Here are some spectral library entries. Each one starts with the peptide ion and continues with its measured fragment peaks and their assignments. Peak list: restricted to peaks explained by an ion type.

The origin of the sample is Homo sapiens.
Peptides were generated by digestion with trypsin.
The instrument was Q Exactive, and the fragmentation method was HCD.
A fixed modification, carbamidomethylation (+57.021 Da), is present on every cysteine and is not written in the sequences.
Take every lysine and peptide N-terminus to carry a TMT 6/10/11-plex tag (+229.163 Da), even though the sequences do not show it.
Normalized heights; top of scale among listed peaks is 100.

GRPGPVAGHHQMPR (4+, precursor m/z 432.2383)
531.271 [100.0] y4
461.277 [86.9] b8 2+
529.807 [59.5] b9 2+
403.212 [56.8] y3
921.547 [56.4] b8
255.145 [52.4] y2-NH3
334.668 [46.8] y5 2+
175.119 [45.9] y1
230.170 [45.0] tag ion
668.330 [37.9] y5
580.341 [36.9] b4-NH3
426.266 [36.8] b2-NH3
272.171 [31.4] y2
893.552 [28.4] a8
514.241 [22.2] y4-NH3
513.261 [20.3] y4-H2O
266.125 [19.2] HQ internal
397.247 [15.2] b6 2+
904.517 [12.4] b8-NH3
158.092 [11.9] y1-NH3
339.201 [9.6] b5-NH3 2+
388.735 [9.3] b6-NH3 2+
397.165 [9.1] HQM internal
864.523 [8.0] b7
386.185 [7.9] y3-NH3
299.187 [7.8] b4 2+
441.913 [4.8] b11 3+
Chance of being right: 99%

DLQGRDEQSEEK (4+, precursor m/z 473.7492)
376.276 [100.0] y1
505.319 [85.5] y2
522.270 [53.8] b7 2+
457.748 [51.1] b6 2+
345.197 [47.0] b1
586.299 [43.6] b8 2+
230.170 [30.8] tag ion
620.809 [30.4] b9-H2O 2+
487.308 [29.7] y2-H2O
458.282 [21.2] b2
244.157 [12.1] y2-H2O 2+
634.360 [12.0] y3
629.816 [11.5] b9 2+
616.353 [9.5] y3-H2O
586.342 [9.3] b3
199.072 [7.8] SE-H2O internal
400.234 [7.3] b5 2+
897.467 [7.2] b6-NH3
430.286 [7.2] a2
217.082 [7.0] SE internal
189.087 [6.3] SE-CO internal
577.786 [5.7] b8-NH3 2+
694.338 [5.7] b10 2+
449.236 [5.5] b6-NH3 2+
513.755 [4.8] b7-NH3 2+
513.265 [4.4] b7-H2O 2+
721.393 [4.4] y4
458.200 [4.3] GRDE internal
782.436 [4.2] b5-NH3
643.362 [3.8] b4
329.157 [3.1] GRD internal
245.077 [2.9] DE internal
Chance of being right: 99%

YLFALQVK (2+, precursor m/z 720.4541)
230.170 [100.0] tag ion
393.233 [56.9] b1
376.276 [54.2] y1
724.423 [43.1] b4
653.386 [39.2] b3
506.317 [37.0] b2
365.238 [31.0] a1
475.344 [29.7] y2
965.567 [20.8] b6
716.486 [18.7] y4
787.524 [18.5] y5
837.509 [17.8] b5
934.593 [17.4] y6
603.402 [16.5] y3
1047.680 [11.6] y7
478.323 [9.7] a2
120.081 [8.3] immonium F
625.391 [7.3] a3
332.196 [6.0] LFA internal
1064.631 [5.4] b7
809.512 [4.8] a5
696.429 [4.1] a4
136.076 [4.1] immonium Y
586.376 [3.7] y3-NH3
261.159 [2.2] LF internal
937.571 [1.8] a6
313.187 [1.8] ALQ internal
185.129 [1.5] AL internal
Chance of being right: 99%

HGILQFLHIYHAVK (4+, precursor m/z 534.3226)
376.276 [100.0] y1
230.170 [63.9] tag ion
537.335 [55.1] b3
424.251 [46.1] b2
475.343 [39.5] y2
546.382 [34.9] y3
120.081 [30.8] immonium F
846.502 [30.2] y5
683.441 [25.4] y4
251.150 [24.0] LH internal
509.340 [21.4] a3
650.418 [19.7] b4
223.155 [18.9] LH-CO internal
778.477 [18.5] b5
398.218 [18.5] FLH internal
389.743 [9.1] b5 2+
548.824 [7.5] y7 2+
136.076 [7.5] immonium Y
588.850 [7.5] b8 2+ 13C
342.223 [6.8] y4 2+
367.230 [6.1] b1
212.629 [5.7] b2 2+
588.346 [5.6] b8 2+
622.422 [5.5] a4
389.218 [5.3] LQF internal
242.149 [5.2] LQ internal
959.583 [5.1] y6
325.713 [4.9] b4 2+
184.118 [4.4] b1 2+
414.213 [4.3] HIY internal
Chance of being right: 99%

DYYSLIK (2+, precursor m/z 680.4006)
230.171 [100.0] tag ion
376.277 [80.6] y1
345.199 [61.9] b1
758.359 [49.6] b4
489.362 [34.6] y2
871.445 [34.6] b5
508.263 [32.0] b2
671.327 [25.9] b3
689.479 [25.3] y4
136.076 [22.0] immonium Y
480.267 [19.3] a2
1015.610 [16.4] y6
643.332 [15.4] a3
984.529 [14.8] b6
602.446 [14.2] y3
853.431 [13.9] b5-H2O
852.542 [13.3] y5
740.347 [13.3] b4-H2O
843.448 [12.6] a5
730.365 [6.6] a4
956.537 [4.3] a6
359.250 [2.5] y1-NH3
Chance of being right: 99%